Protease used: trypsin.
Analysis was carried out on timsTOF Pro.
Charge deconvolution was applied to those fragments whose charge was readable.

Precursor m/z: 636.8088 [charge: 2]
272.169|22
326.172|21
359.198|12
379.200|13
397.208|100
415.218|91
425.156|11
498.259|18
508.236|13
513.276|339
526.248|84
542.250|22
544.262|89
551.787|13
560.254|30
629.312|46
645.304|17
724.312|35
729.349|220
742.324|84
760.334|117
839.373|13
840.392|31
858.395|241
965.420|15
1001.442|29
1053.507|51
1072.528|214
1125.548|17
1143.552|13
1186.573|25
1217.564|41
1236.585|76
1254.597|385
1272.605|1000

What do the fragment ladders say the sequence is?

The 2+ precursor ion, m/z 636.8088, has neutral mass 1271.603 Da.

y series, C-terminal end first, starting from the mass of water plus a proton (19.018):
y2 272.169: +253.151 = a mass that would fit P + R
y3 359.198: +87.029 = S
y5 513.276: +154.078 = a mass that would fit G + P
y7 729.349: +216.073 = a mass that would fit D + T, or E + S
y8 858.395: +129.046 = E
y? 1072.528: +214.133 = a mass that would fit L/I + T
y? 1143.552: +71.024 = A
Mass difference, last y ion to MH+: 129.06 = E

From the N-terminus, the b series, with one proton (1.007) as its origin:
b? 415.218: +414.211 = a gap, not read here
b? 544.262: +129.044 = E
b? 645.304: +101.042 = T
b? 760.334: +115.030 = D
b? 1001.442: +241.108 = a gap, not read here
Delta (MH+ - H2O - last b): 253.16 = a mass that would fit P + R

These singly charged ions give only part of the sequence: EA<214.133>ETD<154.078>S<253.151>.

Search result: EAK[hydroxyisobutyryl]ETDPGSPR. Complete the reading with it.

214.133 Da is K[hydroxyisobutyryl], whose residues add up to 214.132.
154.078 Da is PG, whose residues add up to 154.074.
253.151 Da is PR, whose residues add up to 253.154.
Its calculated mass is 1271.599 Da, and the precursor gives 1271.603.

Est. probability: 90%
Ions assigned: 1272.605 precursor; 513.276 y5; 858.395 y8; 729.349 y7; 1072.528 y9; 760.334 b6; 397.208 b3-H2O; 415.218 b3; 544.262 b4; 526.248 b4-H2O; 742.324 b6-H2O; 840.392 y8-H2O; 560.254 internal K[hydroxyisobutyryl]ETD; 1001.442 b9; 272.169 y2; 645.304 b5; 1125.548 y10-H2O; 839.373 b7-H2O; 1143.552 y10; 359.198 y3